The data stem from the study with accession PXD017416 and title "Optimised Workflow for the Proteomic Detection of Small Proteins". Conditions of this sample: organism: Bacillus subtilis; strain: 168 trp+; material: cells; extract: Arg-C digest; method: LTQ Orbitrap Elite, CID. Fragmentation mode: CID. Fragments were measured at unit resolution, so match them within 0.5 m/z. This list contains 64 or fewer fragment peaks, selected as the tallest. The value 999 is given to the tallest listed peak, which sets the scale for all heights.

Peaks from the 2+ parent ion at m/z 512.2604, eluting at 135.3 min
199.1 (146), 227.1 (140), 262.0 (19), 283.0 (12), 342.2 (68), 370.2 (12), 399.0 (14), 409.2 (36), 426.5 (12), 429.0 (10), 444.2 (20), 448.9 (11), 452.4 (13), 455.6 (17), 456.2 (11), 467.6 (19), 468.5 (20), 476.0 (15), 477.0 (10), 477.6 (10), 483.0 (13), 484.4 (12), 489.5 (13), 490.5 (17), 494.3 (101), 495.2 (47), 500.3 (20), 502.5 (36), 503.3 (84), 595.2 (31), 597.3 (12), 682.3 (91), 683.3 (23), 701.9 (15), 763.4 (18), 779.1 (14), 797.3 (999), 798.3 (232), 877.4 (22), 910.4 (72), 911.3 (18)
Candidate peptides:
#1 LLDSWFDK 0.99
Modifications: none
Formula: C49H70N10O14
Calculated mass: 1022.5073 Da
Backbone bonds with an ion: 6 of 7
What each peak is:
199.1 → a(2)
227.1 → b(2)
342.2 → b(3)
409.2 → y(3)
503.3 → p-H2O(2+)
595.2 → y(4)
682.3 → y(5)
683.3 → y(5) M+1
797.3 → y(6)
798.3 → y(6) M+1
877.4 → b(7)
910.4 → y(7)
911.3 → y(7) M+1